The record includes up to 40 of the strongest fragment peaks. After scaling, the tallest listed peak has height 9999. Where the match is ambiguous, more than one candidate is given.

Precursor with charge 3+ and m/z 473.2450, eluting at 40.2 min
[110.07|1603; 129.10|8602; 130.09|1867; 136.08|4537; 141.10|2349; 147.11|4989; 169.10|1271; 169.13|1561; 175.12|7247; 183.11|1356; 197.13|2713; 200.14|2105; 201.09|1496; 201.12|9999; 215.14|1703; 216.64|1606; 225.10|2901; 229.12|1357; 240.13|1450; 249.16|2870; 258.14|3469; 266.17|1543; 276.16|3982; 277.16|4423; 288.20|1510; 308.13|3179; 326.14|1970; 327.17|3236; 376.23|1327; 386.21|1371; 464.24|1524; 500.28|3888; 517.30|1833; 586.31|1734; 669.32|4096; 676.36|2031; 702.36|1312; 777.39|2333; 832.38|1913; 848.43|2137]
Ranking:
1. DLEQKDTALEQK | very likely, 90%
Modifications: none
Elemental formula: C59H100N16O24
Calculated mass: 1416.7096 Da
Error: +2.5 ppm
Matched intensity: 31%
Bonds covered: 3 of 11
Precursor neutral mass: 1416.713 Da
Residues the ladder does not order: D1-L2, E3-A8, L9-Q11
Peak annotations:
  147.11 y1
  517.30 y4
  229.12 b2
  129.10 y1-H2O
  130.09 y1-NH3
  258.14 y2-NH3
  386.21 y3-H2O
  586.31 y10-H2O++
  201.12 a2

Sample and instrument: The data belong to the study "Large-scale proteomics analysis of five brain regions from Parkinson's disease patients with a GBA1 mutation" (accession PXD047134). The sample was taken from Homo sapiens. Conditions of this sample: material: brain tissue; clinical group: idiopathic Parkinson's disease. Digestion of the proteins employed trypsin. The mass spectrometer used was Q Exactive HF, with HCD as the fragmentation method.